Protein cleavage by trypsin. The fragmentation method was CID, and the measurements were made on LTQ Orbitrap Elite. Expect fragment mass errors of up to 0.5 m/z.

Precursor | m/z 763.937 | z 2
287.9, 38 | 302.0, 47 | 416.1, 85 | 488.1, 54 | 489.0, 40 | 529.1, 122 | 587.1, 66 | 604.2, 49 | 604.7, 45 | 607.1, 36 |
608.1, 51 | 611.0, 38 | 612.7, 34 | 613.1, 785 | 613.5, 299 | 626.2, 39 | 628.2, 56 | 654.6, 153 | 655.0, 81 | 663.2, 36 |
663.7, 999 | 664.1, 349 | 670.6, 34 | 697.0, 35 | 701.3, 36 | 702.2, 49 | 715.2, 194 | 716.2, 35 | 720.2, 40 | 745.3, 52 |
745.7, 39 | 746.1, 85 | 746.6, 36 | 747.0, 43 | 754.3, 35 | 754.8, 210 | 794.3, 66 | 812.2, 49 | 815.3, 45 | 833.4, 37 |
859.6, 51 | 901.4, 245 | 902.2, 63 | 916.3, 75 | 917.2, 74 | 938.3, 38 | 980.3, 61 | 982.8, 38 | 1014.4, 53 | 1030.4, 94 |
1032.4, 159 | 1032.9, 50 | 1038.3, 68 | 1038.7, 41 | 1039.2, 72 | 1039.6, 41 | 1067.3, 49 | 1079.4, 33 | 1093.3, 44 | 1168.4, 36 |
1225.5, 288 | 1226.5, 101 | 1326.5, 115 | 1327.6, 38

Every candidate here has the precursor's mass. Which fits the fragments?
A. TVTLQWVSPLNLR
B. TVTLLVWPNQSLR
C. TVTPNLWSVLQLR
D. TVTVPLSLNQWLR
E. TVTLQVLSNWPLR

Best fit: C

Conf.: confident
Explained peaks:
287.9: y2
302.0: b3
416.1: y3
529.1: y4
608.1: b6-H2O
613.1: y10²⁺
626.2: b6
628.2: y5
654.6: y11-H2O²⁺
663.7: y11²⁺
715.2: y6
716.2: y6 iso1
754.8: parent-H2O²⁺
794.3: b7-H2O
812.2: b7
901.4: y7
902.2: y7 iso1
980.3: b9-H2O
1014.4: y8
1225.5: y10
1226.5: y10 iso1
1326.5: y11
1327.6: y11 iso1